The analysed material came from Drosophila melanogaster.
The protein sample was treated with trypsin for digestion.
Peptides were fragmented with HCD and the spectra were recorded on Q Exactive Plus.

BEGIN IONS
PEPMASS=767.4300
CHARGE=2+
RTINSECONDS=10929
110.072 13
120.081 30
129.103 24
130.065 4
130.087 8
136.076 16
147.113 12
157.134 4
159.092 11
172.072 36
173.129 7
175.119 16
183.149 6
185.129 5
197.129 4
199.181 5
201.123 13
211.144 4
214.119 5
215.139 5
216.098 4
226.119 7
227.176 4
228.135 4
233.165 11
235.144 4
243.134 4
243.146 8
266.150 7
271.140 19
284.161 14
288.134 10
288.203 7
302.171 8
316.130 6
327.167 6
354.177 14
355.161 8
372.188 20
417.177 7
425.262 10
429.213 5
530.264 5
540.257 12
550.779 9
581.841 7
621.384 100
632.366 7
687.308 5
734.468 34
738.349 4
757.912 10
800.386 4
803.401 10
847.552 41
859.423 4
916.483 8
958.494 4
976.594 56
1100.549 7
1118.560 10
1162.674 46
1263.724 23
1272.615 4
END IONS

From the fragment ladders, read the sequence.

A neutral mass of 1532.845 Da follows from the precursor at m/z 767.4300 with charge 2+.

From a start of water plus a proton (19.018), the y ions read from the C-terminal end:
y1 175.119: +156.101 = R
y2 288.203: +113.084 = L/I
y3 425.262: +137.059 = H
y5 621.384: +196.122 = maybe P + V; order not shown
y6 734.468: +113.084 = L/I
y7 847.552: +113.084 = L/I
y8 976.594: +129.042 = E
y9 1162.674: +186.080 = W
y10 1263.724: +101.050 = T
MH+ exceeds the last y ion by 270.13, corresponding to maybe N + R; order not shown

b-ion ladder, read starting at the N-terminus, from a single proton (1.007):
b2 172.072: +171.065 = maybe G + N; order not shown
b3 271.140: +99.068 = V
b4 372.188: +101.048 = T
b6 687.308: +315.120 = maybe E + W; order not shown

From these steps alone: [gap 171.065]VTWELL[gap 196.122]HLR. Each L may be isoleucine.

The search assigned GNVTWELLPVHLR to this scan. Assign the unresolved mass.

The gap of 171.065 is GN, calculated 171.064.
The gap of 196.122 is PV, calculated 196.121.
Peptide mass: 1532.846 Da (calculated).

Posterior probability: 99%
Peak labels:
- y5, 621.384
- y8, 976.594
- y9, 1162.674
- y7, 847.552
- b2, 172.072
- y6, 734.468
- y10, 1263.724
- b4, 372.188
- b3, 271.140
- y1, 175.119
- b4-H2O, 354.177
- H immonium, 110.072
- internal VT, 201.123
- b5-H2O, 540.257
- W immonium, 159.092
- internal TW, 288.134
- y3, 425.262
- a3, 243.146
- b4-NH3, 355.161
- y9^2, 581.841
- internal TWE, 417.177
- y10^2, 632.366
- internal VT-CO, 173.129
- y2, 288.203
- internal WE, 316.130
- internal LP-CO, 183.149
- b6, 687.308
- internal TWEL, 530.264
- internal EL-CO, 215.139
- internal WEL, 429.213
- internal LL-CO, 199.181
- internal NV, 214.119
- internal LP, 211.144
- internal EL, 243.134
- internal PV, 197.129
- internal LL, 227.176